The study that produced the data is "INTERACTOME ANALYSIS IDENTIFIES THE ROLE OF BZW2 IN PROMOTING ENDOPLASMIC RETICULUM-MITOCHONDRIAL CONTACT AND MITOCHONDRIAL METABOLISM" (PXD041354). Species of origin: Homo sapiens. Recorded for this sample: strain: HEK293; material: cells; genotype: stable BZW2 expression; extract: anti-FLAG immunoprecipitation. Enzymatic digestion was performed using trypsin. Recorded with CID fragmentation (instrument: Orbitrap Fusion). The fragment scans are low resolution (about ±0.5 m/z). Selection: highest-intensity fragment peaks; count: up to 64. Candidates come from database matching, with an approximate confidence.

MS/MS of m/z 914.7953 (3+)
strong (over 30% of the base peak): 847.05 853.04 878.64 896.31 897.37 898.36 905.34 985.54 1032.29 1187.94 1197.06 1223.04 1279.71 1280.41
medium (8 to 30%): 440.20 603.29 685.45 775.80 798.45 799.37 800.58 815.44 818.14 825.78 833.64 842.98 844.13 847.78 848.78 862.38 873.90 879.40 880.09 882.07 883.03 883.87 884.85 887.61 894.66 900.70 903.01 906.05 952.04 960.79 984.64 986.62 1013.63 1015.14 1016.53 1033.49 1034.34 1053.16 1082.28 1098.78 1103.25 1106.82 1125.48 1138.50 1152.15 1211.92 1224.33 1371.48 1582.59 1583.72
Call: VVLDGEEVQIDILDTAGQEDYAAIR(+10.01)
Probability: 0.70
Could also be: none of these - 0.30
Peak annotations:
* 440.20 = y4
* 603.29 = y5
* 847.05 = y7
* 887.61 = y16++
* 1032.29 = y9
* 1082.28 = b10
* 1103.25 = y10
* 1152.15 = b21++
* 1187.94 = b22++
* 1223.04 = b23++
* 1279.71 = b24++